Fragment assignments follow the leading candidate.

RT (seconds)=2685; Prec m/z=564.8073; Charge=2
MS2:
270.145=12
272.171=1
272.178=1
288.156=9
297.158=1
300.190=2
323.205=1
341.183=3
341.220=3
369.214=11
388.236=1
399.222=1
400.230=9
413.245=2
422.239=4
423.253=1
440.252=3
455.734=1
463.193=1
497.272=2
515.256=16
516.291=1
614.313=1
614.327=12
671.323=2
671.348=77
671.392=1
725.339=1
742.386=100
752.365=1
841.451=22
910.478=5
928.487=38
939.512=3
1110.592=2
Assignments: 270.145: b3-H2O, 272.171: y2, 288.156: b3, 300.190: internal LSV, 369.214: b4-H2O, 400.230: y3, 440.252: b5-H2O, 455.734: y9-H2O^2, 497.272: b6-H2O, 515.256: y4, 614.327: y5, 671.348: y6, 742.386: y7, 841.451: y8, 910.478: y9-H2O, 928.487: y9
Matches:
1. SLSVAGVDQPR (99%)
Modifications: none
Error: +5.8 ppm
Backbone bonds with an ion: 8 of 10
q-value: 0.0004
Peptide ends: one end was not made by the enzyme
Order taken from the database: S1-L2, P10-R11

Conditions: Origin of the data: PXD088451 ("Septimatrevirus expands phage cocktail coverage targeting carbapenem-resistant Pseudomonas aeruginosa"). The protease used was trypsin. Analysis was carried out on timsTOF HT.